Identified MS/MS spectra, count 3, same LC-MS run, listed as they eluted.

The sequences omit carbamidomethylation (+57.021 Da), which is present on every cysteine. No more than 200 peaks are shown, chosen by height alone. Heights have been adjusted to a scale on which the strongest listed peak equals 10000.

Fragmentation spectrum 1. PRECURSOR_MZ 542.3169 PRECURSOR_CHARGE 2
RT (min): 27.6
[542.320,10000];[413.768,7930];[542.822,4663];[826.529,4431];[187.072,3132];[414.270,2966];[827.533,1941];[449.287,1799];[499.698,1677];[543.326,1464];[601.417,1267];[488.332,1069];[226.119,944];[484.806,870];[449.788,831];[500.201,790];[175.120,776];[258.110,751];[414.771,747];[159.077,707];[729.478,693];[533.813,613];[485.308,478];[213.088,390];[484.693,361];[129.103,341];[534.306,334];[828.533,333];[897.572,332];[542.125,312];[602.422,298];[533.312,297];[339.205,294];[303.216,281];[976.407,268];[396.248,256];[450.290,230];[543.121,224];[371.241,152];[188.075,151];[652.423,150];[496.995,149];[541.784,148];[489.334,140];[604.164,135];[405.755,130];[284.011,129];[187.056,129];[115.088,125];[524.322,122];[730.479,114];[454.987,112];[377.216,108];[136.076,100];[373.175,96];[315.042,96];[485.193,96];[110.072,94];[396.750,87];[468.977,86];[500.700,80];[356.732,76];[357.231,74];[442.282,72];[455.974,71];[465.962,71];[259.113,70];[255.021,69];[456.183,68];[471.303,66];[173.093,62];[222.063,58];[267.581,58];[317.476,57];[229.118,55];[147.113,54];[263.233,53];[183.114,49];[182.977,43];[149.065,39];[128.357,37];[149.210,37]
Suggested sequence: DAAPQLGKRK
Certainty: 0.99
PTMs: none
Calculated monoisotopic mass: 1082.6196 Da
Annotation: y1-H2O 129.103 | y1 147.113 | a2 159.077 | b2 187.072 | b2 13C 188.075 | internal PQ 226.119 | b3 258.110 | b3 13C 259.113 | y2 303.216 | internal PQL 339.205 | y6-NH3^2+ 356.732 | y7^2+ 413.768 | y7^2+ 13C 414.270 | y7^2+ 13C2 414.771 | y8^2+ 449.287 | y8^2+ 13C 449.788 | y8^2+ 13C2 450.290 | y4-NH3 471.303 | y9^2+ 484.806 | y9^2+ 13C 485.308 | y4 488.332 | y4 13C 489.334 | internal PQLGK 524.322 | parent-H2O^2+ 533.312 | parent^2+ 542.320 | parent^2+ 13C 542.822 | parent^2+ 13C2 543.326 | y5 601.417 | y5 13C 602.422 | y6 729.478 | y6 13C 730.479 | y7 826.529 | y7 13C 827.533 | y7 13C2 828.533 | y8 897.572

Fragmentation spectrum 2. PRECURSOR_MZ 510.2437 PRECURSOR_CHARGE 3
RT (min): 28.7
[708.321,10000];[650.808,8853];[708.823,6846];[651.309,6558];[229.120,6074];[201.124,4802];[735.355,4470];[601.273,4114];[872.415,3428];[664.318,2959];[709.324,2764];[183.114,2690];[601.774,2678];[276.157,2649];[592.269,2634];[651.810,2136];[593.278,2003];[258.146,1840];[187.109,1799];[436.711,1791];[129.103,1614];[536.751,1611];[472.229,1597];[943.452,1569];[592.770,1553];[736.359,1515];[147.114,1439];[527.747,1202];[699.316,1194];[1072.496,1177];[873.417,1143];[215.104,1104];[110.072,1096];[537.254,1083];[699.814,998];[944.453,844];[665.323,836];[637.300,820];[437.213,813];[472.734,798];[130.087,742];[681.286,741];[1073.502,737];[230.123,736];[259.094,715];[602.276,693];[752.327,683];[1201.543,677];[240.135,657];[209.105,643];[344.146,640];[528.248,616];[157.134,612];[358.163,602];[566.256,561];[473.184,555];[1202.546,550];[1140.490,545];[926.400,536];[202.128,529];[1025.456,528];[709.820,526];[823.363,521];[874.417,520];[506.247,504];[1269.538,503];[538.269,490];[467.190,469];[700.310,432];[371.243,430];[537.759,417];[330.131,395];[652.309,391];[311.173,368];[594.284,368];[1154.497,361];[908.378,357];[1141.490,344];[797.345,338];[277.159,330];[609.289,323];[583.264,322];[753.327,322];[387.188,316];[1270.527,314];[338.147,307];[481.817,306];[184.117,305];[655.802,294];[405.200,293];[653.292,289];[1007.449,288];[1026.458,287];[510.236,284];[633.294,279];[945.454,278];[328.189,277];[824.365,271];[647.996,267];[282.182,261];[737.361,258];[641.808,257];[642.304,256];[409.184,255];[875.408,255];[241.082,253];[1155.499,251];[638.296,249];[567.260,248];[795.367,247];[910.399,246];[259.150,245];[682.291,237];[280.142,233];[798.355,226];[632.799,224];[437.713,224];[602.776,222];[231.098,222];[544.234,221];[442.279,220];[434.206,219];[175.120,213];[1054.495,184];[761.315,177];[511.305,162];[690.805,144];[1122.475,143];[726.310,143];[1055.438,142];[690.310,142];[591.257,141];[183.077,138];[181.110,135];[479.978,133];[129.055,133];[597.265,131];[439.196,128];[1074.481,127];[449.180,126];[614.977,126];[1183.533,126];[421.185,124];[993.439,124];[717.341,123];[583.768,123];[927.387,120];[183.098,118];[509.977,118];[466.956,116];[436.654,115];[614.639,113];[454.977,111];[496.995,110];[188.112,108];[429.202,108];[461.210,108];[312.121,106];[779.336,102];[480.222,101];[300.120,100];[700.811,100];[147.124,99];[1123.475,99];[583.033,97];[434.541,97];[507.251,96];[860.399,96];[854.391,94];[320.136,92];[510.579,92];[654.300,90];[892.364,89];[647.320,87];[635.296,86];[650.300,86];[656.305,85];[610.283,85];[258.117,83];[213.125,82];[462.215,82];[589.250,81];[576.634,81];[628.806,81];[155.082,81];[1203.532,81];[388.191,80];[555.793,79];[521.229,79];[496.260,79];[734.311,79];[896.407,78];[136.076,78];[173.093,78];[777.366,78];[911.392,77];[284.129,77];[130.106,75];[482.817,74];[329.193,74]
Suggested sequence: LDVEEAHAASTEEK
Certainty: 0.99
PTMs: none
Calculated monoisotopic mass: 1527.7053 Da
Annotation: immonium H 110.072 | y1-H2O 129.103 | y1-NH3 130.087 | y1-H2O 13C 130.106 | y1 147.114 | internal AH-CO 181.110 | internal DV-CO 187.109 | internal DV-CO 13C 188.112 | a2 201.124 | a2 13C 202.128 | internal AH 209.105 | internal DV 215.104 | b2 229.120 | b2 13C 230.123 | internal TE 231.098 | internal EE-H2O 241.082 | y2-H2O 258.146 | internal EE 259.094 | y2-H2O 13C 259.150 | y2 276.157 | y2 13C 277.159 | internal AHA 280.142 | internal EEA-H2O 312.121 | internal EAH-H2O 320.136 | b3 328.189 | b3 13C 329.193 | internal EEA 330.131 | internal EAH 338.147 | internal DVE 344.146 | internal VEE 358.163 | y3-H2O 387.188 | y3-H2O 13C 388.191 | y3 405.200 | internal EAHA 409.184 | internal VEEA 429.202 | y12^3+ 434.206 | y12^3+ 13C 434.541 | y8^2+ 436.711 | y8^2+ 13C 437.213 | y8^2+ 13C2 437.713 | internal EEAH 467.190 | y9^2+ 472.229 | y9^2+ 13C 472.734 | y4 506.247 | y4 13C 507.251 | y10-H2O^2+ 527.747 | y10-H2O^2+ 13C 528.248 | y10^2+ 536.751 | y10^2+ 13C 537.254 | y10^2+ 13C2 537.759 | y11-H2O^2+ 592.269 | y11-H2O^2+ 13C 592.770 | y11^2+ 601.273 | y11^2+ 13C 601.774 | y11^2+ 13C2 602.276 | y11^2+ 13C3 602.776 | y12-H2O^2+ 641.808 | y12-H2O^2+ 13C 642.304 | y12^2+ 650.808 | y12^2+ 13C 651.309 | y12^2+ 13C2 651.810 | y12^2+ 13C3 652.309 | y6 664.318 | y6 13C 665.323 | y13-H2O^2+ 699.316 | y13-H2O^2+ 13C 699.814 | y13-H2O^2+ 13C2 700.310 | y13-H2O^2+ 13C3 700.811 | y13^2+ 708.321 | y13^2+ 13C 708.823 | y13^2+ 13C2 709.324 | y13^2+ 13C3 709.820 | y7-H2O 717.341 | y7 735.355 | y7 13C 736.359 | y7 13C2 737.361 | y8 872.415 | y8 13C 873.417 | y8 13C2 874.417 | y9 943.452 | y9 13C 944.453 | y9 13C2 945.454 | y10-H2O 1054.495 | y10 1072.496 | y10 13C 1073.502 | y11-H2O 1183.533 | y11 1201.543 | y11 13C 1202.546

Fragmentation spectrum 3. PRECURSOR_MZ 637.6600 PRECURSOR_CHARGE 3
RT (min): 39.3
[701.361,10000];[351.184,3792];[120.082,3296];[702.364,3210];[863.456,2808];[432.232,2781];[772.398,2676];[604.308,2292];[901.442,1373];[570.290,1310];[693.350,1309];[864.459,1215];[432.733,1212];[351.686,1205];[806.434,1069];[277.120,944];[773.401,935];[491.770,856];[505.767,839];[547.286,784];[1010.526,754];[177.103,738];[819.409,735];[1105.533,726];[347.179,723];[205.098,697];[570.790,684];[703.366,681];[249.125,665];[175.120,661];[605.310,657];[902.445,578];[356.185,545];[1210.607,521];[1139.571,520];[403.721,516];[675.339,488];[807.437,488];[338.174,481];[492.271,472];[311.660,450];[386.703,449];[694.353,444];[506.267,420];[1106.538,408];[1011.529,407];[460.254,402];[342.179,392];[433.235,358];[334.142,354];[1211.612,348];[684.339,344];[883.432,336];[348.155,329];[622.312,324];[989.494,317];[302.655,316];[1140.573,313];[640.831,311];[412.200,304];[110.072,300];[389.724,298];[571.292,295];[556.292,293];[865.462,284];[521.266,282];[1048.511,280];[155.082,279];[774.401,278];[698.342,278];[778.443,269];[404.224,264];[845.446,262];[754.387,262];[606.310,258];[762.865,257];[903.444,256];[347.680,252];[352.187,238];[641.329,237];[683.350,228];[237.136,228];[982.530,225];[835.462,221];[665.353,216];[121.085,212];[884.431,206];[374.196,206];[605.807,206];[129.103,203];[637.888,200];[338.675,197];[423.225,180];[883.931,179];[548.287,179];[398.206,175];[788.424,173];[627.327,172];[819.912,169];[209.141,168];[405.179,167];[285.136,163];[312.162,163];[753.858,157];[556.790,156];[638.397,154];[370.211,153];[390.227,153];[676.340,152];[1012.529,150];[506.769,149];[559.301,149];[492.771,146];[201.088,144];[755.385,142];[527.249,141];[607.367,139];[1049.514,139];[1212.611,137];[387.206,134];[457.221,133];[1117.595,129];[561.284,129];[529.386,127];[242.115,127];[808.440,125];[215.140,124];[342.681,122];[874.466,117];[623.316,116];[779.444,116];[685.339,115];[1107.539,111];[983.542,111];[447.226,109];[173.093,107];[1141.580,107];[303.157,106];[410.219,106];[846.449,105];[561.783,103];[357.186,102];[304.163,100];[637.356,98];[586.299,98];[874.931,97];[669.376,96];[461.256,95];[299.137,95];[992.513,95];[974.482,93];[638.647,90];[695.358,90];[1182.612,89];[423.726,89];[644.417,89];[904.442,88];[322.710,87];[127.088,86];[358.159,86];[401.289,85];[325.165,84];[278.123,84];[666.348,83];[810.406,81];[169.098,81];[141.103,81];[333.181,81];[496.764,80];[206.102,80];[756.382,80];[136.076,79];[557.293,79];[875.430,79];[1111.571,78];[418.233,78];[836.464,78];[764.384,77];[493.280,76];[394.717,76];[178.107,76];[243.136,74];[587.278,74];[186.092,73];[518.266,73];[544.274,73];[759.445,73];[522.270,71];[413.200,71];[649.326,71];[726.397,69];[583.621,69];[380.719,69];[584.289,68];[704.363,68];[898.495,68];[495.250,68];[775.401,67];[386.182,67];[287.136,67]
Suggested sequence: HVHFTALGFEAPGSGVER
Certainty: 0.90
PTMs: none
Calculated monoisotopic mass: 1909.9435 Da
Annotation: immonium H 110.072 | immonium F 120.082 | immonium F 13C 121.085 | internal PG-CO 127.088 | internal AP-CO 141.103 | internal PG 155.082 | internal AP 169.098 | internal TA 173.093 | y1 175.120 | internal GF-CO 177.103 | internal GF-CO 13C 178.107 | internal EA 201.088 | internal GF 205.098 | internal GF 13C 206.102 | a2 209.141 | b2 237.136 | internal PGS 242.115 | internal FT 249.125 | internal FE 277.120 | internal FE 13C 278.123 | internal HF 285.136 | y2-NH3 287.136 | internal PGSG 299.137 | y6^2+ 302.655 | y6^2+ 13C 303.157 | b5^2+ 311.660 | b5^2+ 13C 312.162 | internal GFE 334.142 | b6-H2O^2+ 338.174 | b6-H2O^2+ 13C 338.675 | y7-H2O^2+ 342.179 | y7-H2O^2+ 13C 342.681 | b6^2+ 347.179 | b6^2+ 13C 347.680 | internal FEA 348.155 | y7^2+ 351.184 | y7^2+ 13C 351.686 | y7^2+ 13C2 352.187 | b3-H2O 356.185 | b3-H2O 13C 357.186 | b3 374.196 | internal HFT 386.182 | y8^2+ 386.703 | y8^2+ 13C 387.206 | b7-H2O^2+ 394.717 | internal PGSGV 398.206 | b7^2+ 403.721 | b7^2+ 13C 404.224 | internal GFEA 405.179 | b8-H2O^2+ 423.225 | b8-H2O^2+ 13C 423.726 | b8^2+ 432.232 | b8^2+ 13C 432.733 | b8^2+ 13C2 433.235 | internal LGFE 447.226 | internal HFTA 457.221 | y4 460.254 | y4 13C 461.256 | b9-H2O^2+ 496.764 | b9^2+ 505.767 | b9^2+ 13C 506.267 | b9^2+ 13C2 506.769 | b4 521.266 | b4 13C 522.270 | internal PGSGVE 527.249 | y5 547.286 | y5 13C 548.287 | b10-H2O^2+ 561.284 | b10-H2O^2+ 13C 561.783 | b10^2+ 570.290 | b10^2+ 13C 570.790 | b10^2+ 13C2 571.292 | y6-H2O 586.299 | y6-NH3 587.278 | y6 604.308 | y6 13C 605.310 | y6 13C2 606.310 | b5 622.312 | b5 13C 623.316 | a6 665.353 | b6-H2O 675.339 | b6-H2O 13C 676.340 | y7-H2O 683.350 | y7-NH3 684.339 | y7-NH3 13C 685.339 | b6 693.350 | b6 13C 694.353 | b6 13C2 695.358 | y7 701.361 | y7 13C 702.364 | y7 13C2 703.366 | y7 13C3 704.363 | y8-H2O 754.387 | y8-H2O 13C 755.385 | y8-H2O 13C2 756.382 | y8 772.398 | y8 13C 773.401 | y8 13C2 774.401 | y8 13C3 775.401 | a7 778.443 | a7 13C 779.444 | b7-H2O 788.424 | b7 806.434 | b7 13C 807.437 | b7 13C2 808.440 | a8 835.462 | a8 13C 836.464 | b8-H2O 845.446 | b8-H2O 13C 846.449 | b8 863.456 | b8 13C 864.459 | b8 13C2 865.462 | y9-H2O 883.432 | y9-H2O 13C 884.431 | y9 901.442 | y9 13C 902.445 | y9 13C2 903.444 | y9 13C3 904.442 | a9 982.530 | a9 13C 983.542 | b9-H2O 992.513 | b9 1010.526 | b9 13C 1011.529 | b9 13C2 1012.529 | y10 1048.511 | y10 13C 1049.514 | y11 1105.533 | y11 13C 1106.538 | y11 13C2 1107.539 | a10 1111.571 | b10 1139.571 | b10 13C 1140.573 | b10 13C2 1141.580 | a11 1182.612 | b11 1210.607 | b11 13C 1211.612 | b11 13C2 1212.611

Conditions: The sample was prepared from Homo sapiens. Ions fragmented via HCD.